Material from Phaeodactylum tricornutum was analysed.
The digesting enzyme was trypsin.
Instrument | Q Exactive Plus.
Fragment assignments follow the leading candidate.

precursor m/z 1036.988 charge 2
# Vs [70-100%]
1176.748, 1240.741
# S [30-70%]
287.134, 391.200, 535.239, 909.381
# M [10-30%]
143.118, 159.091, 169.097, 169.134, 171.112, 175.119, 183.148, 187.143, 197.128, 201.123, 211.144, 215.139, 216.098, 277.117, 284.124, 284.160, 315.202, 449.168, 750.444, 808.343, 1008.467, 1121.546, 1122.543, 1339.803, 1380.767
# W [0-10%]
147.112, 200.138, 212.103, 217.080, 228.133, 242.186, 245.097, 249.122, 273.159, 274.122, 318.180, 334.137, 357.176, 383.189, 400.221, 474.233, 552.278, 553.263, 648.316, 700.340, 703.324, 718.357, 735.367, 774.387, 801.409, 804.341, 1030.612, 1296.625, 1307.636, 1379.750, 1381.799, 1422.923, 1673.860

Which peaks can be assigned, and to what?
| m/z | ion |
|---|---|
| 535.24 | y5 |
| 648.32 | y6 |
| 808.34 | y7 |
| 909.38 | y8 |
| 1008.47 | y9 |
| 1121.55 | y10 |
| 1307.64 | y11 |
| 171.11 | b2 |
| 318.18 | b3 |
| 217.08 | y2-H2O |
| 552.28 | y10-H2O++ |
| 703.32 | y12-NH3++ |
| 143.12 | a2 |
| 334.14 | internal FEG |
| 474.23 | internal LVTC(cam) |
| 159.09 | immonium W |
| 1122.54 | y10 isotope |

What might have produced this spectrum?
GLFEGFDWLVTC(cam)IKGDES (very high)

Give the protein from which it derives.
Uncharacterized protein (PTTT1_LOCUS2864, A0A8J9RZH0), residues 103 to 120.

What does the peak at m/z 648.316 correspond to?
The peak at m/z 648.316 is the ion y6, which here means the last 6 residues (IKGDES), charge 1+.

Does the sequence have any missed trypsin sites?
1: after K14.